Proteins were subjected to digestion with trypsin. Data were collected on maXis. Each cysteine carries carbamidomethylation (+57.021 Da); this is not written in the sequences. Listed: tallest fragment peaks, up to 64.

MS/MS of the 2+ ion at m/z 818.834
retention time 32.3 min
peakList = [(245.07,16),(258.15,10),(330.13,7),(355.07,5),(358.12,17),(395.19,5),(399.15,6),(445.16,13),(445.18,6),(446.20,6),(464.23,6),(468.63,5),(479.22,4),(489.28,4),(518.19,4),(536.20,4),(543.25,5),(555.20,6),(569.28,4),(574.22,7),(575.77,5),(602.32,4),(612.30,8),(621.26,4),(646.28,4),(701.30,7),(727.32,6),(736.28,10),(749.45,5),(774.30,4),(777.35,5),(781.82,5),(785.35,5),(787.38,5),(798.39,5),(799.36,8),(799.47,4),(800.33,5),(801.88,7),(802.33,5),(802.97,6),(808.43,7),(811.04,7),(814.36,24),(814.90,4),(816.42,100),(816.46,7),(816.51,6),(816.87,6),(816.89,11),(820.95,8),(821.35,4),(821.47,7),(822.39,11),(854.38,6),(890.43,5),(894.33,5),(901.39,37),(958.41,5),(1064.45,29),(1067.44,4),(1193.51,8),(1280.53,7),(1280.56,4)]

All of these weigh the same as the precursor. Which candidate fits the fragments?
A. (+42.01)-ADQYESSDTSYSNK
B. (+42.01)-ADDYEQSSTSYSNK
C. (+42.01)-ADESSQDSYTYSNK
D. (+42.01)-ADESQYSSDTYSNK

The peptide is (+42.01)-ADESQYSSDTYSNK (D). b and y ions that find a matching peak: 4 for A, 0 for B, 3 for C and 8 for D.

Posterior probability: 0.99
Peak labels:
mz,ion
330.13,a3
358.12,b3
445.16,b4
555.20,b5-H2O
612.30,y5
727.32,y6
736.28,b6
814.36,y7
901.39,y8
1064.45,y9